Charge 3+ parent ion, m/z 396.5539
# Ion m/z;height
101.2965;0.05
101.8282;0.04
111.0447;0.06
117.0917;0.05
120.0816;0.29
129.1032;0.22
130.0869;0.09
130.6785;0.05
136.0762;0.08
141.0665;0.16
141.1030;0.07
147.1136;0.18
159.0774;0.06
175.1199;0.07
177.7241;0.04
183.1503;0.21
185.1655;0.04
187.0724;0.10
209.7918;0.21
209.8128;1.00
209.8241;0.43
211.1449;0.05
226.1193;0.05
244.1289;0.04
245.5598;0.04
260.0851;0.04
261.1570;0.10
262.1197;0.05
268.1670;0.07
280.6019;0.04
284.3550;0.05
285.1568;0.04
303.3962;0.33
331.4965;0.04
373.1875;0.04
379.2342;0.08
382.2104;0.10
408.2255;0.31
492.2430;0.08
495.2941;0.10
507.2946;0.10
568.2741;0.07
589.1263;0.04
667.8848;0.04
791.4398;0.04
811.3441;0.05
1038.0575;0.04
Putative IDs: {"ADPLGNLVFNK": "confident"}
Calculated monoisotopic mass: 1186.6346 Da | Error: +4.4 ppm | Matched intensity: 35% | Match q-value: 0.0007 | Observed mass: 1186.640 Da | Residues the ladder does not order: A1-D2, P3-L4, G5-N6
Fragment ions: F immonium = 120.0816, y1-H2O = 129.1032, y1-NH3 = 130.0869, y1 = 147.1136, a2 = 159.0774, b2 = 187.0724, y2-NH3 = 244.1289, y2 = 261.1570, int(PLG) = 268.1670, int(LGN) = 285.1568, int(PLGN) = 382.2104, y3 = 408.2255, int(PLGNL) = 495.2941, y4 = 507.2946, b6 = 568.2741, y7 = 791.4398

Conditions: Sample origin: Drosophila melanogaster. enzyme=trypsin. Fragment ions were generated by HCD.